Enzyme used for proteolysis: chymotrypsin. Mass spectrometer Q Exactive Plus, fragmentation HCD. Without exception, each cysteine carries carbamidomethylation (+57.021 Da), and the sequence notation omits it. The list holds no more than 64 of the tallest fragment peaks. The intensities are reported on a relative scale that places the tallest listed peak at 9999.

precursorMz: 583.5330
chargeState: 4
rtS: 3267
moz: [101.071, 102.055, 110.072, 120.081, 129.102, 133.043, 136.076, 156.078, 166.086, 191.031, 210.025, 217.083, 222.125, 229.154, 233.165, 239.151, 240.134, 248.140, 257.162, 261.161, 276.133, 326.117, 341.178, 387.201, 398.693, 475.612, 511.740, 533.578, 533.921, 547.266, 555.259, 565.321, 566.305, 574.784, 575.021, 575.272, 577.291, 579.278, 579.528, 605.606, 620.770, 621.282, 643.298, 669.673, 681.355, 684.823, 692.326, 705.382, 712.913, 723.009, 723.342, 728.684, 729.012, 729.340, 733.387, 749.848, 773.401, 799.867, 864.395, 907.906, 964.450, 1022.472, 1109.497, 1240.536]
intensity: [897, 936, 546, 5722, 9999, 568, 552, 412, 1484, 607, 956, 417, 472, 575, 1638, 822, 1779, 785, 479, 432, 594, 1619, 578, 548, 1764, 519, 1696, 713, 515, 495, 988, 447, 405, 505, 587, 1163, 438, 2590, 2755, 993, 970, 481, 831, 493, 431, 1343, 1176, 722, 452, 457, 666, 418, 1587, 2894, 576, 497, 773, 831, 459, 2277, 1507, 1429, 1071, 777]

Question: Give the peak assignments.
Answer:
m/z 166.086: y1 +F
m/z 326.117: y2 +C
m/z 681.355: y5 +RAK
m/z 341.178: y5^2
m/z 398.693: y6^2 +D
m/z 1022.472: y8 +PE
m/z 511.740: y8^2
m/z 1109.497: y9 +S
m/z 555.259: y9^2
m/z 1240.536: y10 +M
m/z 620.770: y10^2
m/z 684.823: y11^2 +K
m/z 799.867: y13^2 +TE
m/z 533.578: y13^3
m/z 864.395: y14^2 +E
m/z 907.906: y15^2 +S
m/z 605.606: y15^3
m/z 964.450: y16^2 +L
m/z 643.298: y16^3
m/z 692.326: y17^3 +F
m/z 257.162: b2 +KQ
m/z 733.387: b6
m/z 239.151: b2-18
m/z 240.134: b2-17
m/z 120.081: b2-18^2
m/z 387.201: b3-17
m/z 579.278: precursor-17^4
m/z 217.083: int. SE
m/z 233.165: int. FL-28
m/z 248.140: int. QF-28
m/z 261.161: int. FL
m/z 276.133: int. QF
m/z 101.071: Imm-Q
m/z 102.055: Imm-E
m/z 133.043: Imm-C(cam)
m/z 579.528: precursor-17^4 M+1

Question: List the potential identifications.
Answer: KQFLSETEKMSPEDRAKCF, 0.99

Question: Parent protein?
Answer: Ubiquitin carboxyl-terminal hydrolase isozyme L1 (UCHL1, P09936), residues 115 to 133.

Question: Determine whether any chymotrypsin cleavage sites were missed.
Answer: The chain stayed uncut after F3 and L4, which makes 2.